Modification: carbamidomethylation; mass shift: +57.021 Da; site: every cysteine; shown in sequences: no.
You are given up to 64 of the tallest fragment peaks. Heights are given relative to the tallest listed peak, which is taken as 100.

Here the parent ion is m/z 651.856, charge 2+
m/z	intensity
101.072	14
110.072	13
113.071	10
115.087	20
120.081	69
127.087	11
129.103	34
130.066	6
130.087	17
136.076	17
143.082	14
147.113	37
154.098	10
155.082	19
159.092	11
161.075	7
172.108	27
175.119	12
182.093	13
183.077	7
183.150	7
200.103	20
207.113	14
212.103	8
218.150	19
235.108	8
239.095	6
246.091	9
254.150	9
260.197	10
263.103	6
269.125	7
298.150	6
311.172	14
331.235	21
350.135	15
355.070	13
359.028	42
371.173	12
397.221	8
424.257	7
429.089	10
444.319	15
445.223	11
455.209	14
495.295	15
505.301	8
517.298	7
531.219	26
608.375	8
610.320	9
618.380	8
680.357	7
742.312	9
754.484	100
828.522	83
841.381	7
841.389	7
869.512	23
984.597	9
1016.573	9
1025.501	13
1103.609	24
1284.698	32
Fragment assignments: 101.072 [a1]; 120.081 [Imm-F]; 129.103 [y1-H2O]; 130.087 [y1-NH3]; 147.113 [y1]; 172.108 [a2]; 182.093 [b2-H2O]; 183.077 [b2-NH3]; 200.103 [b2]; 207.113 [internal SF-CO]; 212.103 [internal PN]; 235.108 [internal SF]; 260.197 [y2]; 263.103 [internal FD]; 269.125 [b3-H2O]; 311.172 [internal PNV]; 331.235 [y3]; 350.135 [internal SFD]; 424.257 [internal PNVL]; 444.319 [y4]; 495.295 [internal PNVLA]; 531.219 [b5-H2O]; 608.375 [internal PNVLAI]; 742.312 [b7-H2O]; 754.484 [y7]; 841.381 [b8-H2O]; 869.512 [y8]; 1016.573 [y9]; 1025.501 [b10-H2O]; 1103.609 [y10]
Proposed peptide: QASFDPNVLAIK, probability 99%
Theoretical neutral mass: 1301.6980 Da
Backbone bonds with an ion: 8 of 11
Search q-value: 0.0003
Stretches of unproven order: Q1-A2, P6-V8

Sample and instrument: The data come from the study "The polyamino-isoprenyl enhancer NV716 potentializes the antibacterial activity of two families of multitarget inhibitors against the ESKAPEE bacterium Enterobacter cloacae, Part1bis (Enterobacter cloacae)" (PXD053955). The sample material stems from Enterobacter cloacae. Recorded for this sample: strain: ATCC 23355; material: cell lysate; extract: streptavidin enrichment of click-labelled proteins. Cleavage enzyme: trypsin. Instrument = Q Exactive Plus. The peak lists were processed by MaxQuant, which moves fragments of known charge to their 1+ m/z.